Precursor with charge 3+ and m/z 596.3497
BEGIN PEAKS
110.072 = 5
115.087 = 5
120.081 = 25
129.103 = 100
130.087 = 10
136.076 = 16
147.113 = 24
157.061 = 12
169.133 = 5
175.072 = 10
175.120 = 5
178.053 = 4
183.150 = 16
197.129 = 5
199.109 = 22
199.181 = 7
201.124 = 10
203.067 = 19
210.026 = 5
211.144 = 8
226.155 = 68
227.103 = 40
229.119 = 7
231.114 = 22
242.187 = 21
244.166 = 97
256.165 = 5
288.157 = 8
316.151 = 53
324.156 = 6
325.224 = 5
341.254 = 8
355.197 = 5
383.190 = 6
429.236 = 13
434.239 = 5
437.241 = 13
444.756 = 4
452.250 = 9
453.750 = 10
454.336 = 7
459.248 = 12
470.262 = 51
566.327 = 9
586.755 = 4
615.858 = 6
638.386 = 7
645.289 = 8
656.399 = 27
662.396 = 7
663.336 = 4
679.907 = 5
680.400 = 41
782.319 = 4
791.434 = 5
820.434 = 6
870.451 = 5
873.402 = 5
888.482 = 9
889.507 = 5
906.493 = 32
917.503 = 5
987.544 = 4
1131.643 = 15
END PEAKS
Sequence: SDILKVPKPEPIPEPK 99%
Formula: C83H139N19O24 | Calculated mass: 1786.0240 Da | Intensity explained: 81% | Bonds covered: 10 of 15 | Protein match: Serine/arginine repetitive matrix protein 1 (SRRM1, Q8IYB3) | Location: 242-257 | Species: Homo sapiens | Residues the ladder does not order: S1-D2, P7-K8, P9-E10, P11-I12, P13-E14
Ion assignments:
* 129.103 = y1-H2O
* 130.087 = y1-NH3
* 147.113 = y1
* 169.133 = int(VP-CO)
* 175.072 = a2
* 183.150 = int(PI-CO)
* 197.129 = int(VP)
* 199.109 = int(PE-CO)
* 201.124 = int(DI-CO)
* 203.067 = b2
* 211.144 = int(PI)
* 226.155 = y2-H2O
* 227.103 = int(PE)
* 229.119 = int(DI)
* 242.187 = int(LK)
* 244.166 = y2
* 288.157 = a3
* 316.151 = b3
* 324.156 = int(PEP)
* 325.224 = int(KVP)
* 341.254 = int(LKV)
* 355.197 = y3-H2O
* 429.236 = b4
* 437.241 = int(PEPI)
* 452.250 = y4-H2O
* 453.750 = y8++
* 454.336 = int(ILKV)
* 470.262 = y4
* 566.327 = y10++
* 615.858 = y11++
* 638.386 = b6-H2O
* 656.399 = b6
* 663.336 = int(PEPIPE)
* 679.907 = y12++
* 680.400 = y6
* 791.434 = y7-H2O
* 888.482 = y8-H2O
* 906.493 = y8
* 1131.643 = y10

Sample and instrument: The origin of the sample is Homo sapiens. Conditions of this sample: material: colon tissue; method: LC-MS/MS, Q Exactive HF. Note that fragmentation was by HCD.